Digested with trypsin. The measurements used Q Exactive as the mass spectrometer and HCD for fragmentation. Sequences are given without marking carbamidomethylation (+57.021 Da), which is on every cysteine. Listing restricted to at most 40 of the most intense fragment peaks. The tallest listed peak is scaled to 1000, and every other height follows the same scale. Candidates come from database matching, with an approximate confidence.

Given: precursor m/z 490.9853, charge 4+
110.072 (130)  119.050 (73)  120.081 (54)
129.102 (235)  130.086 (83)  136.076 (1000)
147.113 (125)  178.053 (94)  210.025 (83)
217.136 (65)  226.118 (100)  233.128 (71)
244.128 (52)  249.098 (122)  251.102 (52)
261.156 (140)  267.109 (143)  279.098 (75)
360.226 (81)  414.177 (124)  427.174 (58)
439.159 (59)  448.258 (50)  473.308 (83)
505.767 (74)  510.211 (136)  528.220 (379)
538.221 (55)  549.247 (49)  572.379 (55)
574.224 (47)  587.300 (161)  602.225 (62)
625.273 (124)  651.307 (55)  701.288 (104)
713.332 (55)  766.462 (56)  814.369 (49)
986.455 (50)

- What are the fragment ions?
  y1 +K: 147.113
y2 +N: 261.156
y3 +V: 360.226
y4 +I: 473.308
y5 +V: 572.379
y7 +GH: 766.462
y8²⁺ +E: 448.258
y9²⁺ +D: 505.767
y10²⁺ +Y: 587.300
b2 +EH: 267.109
b3 +F: 414.177
b4 +N: 528.220
b5 +P: 625.273
y1-H2O: 129.102
y1-NH3: 130.086
y2-NH3: 244.128
b2-H2O: 249.098
b4-H2O: 510.211
internal-YD-CO: 251.102
internal-YD: 279.098
internal-DEGH: 439.159
immonium H: 110.072
immonium F: 120.081
immonium Y: 136.076

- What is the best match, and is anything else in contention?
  {"EHFNPYYDEGHVIVNK": "secure"}